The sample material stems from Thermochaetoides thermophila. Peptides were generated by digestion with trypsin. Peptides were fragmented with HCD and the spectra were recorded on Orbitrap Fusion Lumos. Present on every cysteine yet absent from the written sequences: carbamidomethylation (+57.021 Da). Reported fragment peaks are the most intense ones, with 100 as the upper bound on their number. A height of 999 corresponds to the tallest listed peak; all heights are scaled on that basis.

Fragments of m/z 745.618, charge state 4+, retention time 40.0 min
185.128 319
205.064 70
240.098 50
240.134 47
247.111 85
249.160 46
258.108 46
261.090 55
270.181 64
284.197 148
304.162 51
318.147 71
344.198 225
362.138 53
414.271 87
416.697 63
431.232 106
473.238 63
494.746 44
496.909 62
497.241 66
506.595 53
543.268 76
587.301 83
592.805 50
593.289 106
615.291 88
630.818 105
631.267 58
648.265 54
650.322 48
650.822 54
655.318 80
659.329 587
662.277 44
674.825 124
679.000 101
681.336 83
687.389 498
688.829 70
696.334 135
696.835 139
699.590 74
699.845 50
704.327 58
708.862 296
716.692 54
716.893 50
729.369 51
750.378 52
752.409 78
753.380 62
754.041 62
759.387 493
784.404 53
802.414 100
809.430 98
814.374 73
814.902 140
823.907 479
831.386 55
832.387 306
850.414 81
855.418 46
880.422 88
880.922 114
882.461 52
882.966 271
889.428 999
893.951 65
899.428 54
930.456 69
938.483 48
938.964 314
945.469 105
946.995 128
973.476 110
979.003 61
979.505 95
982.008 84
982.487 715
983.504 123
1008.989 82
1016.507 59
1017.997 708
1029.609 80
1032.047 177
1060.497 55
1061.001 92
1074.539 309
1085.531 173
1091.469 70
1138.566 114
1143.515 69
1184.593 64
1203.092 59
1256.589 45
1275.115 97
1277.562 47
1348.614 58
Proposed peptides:
* IAVM(+15.99)GSEQLASVMETVGSGKGEN(+0.98)GGLRER (0.98)
Modified residues: oxidation on M4 and deamidation on N23; Elemental formula: C121H207N37O46S2; Backbone bonds with an ion: 20 of 28; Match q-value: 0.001; Species: Chaetomium thermophilum; Measured neutral mass: 2978.443 Da; Order not shown by the fragments: I1-A2, G5-S6, G19-K20, G21-E22, G24-R27, E28-R29
Assigned peaks: [(185.128, "b2"), (205.064, "internal M(+15.99)G"), (240.098, "internal EQ-H2O"), (247.111, "internal VM(+15.99)"), (258.108, "internal EQ"), (261.090, "internal ME"), (284.197, "b3"), (304.162, "y2"), (318.147, "internal AVM(+15.99)"), (344.198, "y6²⁺"), (362.138, "internal MET"), (431.232, "b4"), (494.746, "y9²⁺"), (506.595, "y15³⁺"), (587.301, "y11²⁺"), (593.289, "y17³⁺"), (630.818, "y12²⁺"), (650.322, "y13-H2O²⁺"), (650.822, "y13-NH3²⁺"), (655.318, "y19³⁺"), (659.329, "y13²⁺"), (674.825, "y26⁴⁺"), (679.000, "y20³⁺"), (687.389, "y6"), (699.590, "y27⁴⁺"), (699.845, "y27⁴⁺ iso1"), (704.327, "b7"), (708.862, "y14²⁺"), (716.692, "y21³⁺"), (750.378, "y15-H2O²⁺"), (759.387, "y15²⁺"), (784.404, "y7-H2O"), (802.414, "y7"), (814.374, "b8-H2O"), (814.902, "y16-H2O²⁺"), (823.907, "y16²⁺"), (832.387, "b8"), (850.414, "y25³⁺"), (880.422, "y17-H2O²⁺"), (880.922, "y17-NH3²⁺"), (889.428, "y17²⁺"), (899.428, "y26³⁺"), (930.456, "y18-NH3²⁺"), (938.964, "y18²⁺"), (945.469, "b9"), (973.476, "y19-H2O²⁺"), (982.487, "y19²⁺"), (1008.989, "y20-H2O²⁺"), (1016.507, "b10"), (1017.997, "y20²⁺"), (1074.539, "y21²⁺"), (1085.531, "b11-H2O"), (1138.566, "y22²⁺"), (1184.593, "b12-H2O"), (1203.092, "y23²⁺"), (1275.115, "y25²⁺")]